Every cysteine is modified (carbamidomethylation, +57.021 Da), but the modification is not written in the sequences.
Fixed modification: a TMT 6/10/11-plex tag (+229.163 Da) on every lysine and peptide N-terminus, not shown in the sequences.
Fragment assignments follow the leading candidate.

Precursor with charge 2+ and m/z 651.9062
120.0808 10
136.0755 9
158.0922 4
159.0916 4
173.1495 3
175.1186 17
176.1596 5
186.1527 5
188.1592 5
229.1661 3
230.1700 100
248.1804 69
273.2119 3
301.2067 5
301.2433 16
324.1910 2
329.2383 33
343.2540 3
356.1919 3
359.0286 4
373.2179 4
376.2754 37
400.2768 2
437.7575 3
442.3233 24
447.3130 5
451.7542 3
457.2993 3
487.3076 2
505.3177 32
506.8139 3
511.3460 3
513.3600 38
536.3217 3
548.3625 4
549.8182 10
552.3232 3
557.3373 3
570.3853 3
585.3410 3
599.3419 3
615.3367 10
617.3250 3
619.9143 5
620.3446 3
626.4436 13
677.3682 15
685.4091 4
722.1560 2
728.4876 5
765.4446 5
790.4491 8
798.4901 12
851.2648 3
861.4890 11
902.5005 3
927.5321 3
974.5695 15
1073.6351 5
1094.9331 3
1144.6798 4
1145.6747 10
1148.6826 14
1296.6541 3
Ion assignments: whole tag 230.17, a1 301.24, b1 329.24, y1 376.28, b2 442.32, y2-H2O 487.31, y2 505.32, b3 513.36, y3 620.34, b4 626.44, y4 677.37, y5 790.45, b6 798.49, y6 861.49, b7 927.53, y7 974.57
Putative peptide: VLAIGDEK (firm, 99%)
Monoisotopic mass: 1301.7960 Da; Precursor mass error: +1.4 ppm; Matched intensity: 56%; Backbone bonds with an ion: 7 of 7; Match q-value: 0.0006; From protein: General transcription factor 3C polypeptide 1 (GTF3C1, Q12789); Taxon: Homo sapiens; Order not fixed by the main ion series: none

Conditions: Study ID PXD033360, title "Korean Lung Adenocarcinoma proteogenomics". The sample comes from Homo sapiens. The sample: material: lung tissue; clinical group: never-smoker lung adenocarcinoma without EGFR or ALK alteration; extract: tryptic peptides, high-pH reversed-phase fraction, global proteome; fraction: 3. The peptides result from digestion with trypsin. How were the spectra acquired? On Q Exactive, using HCD.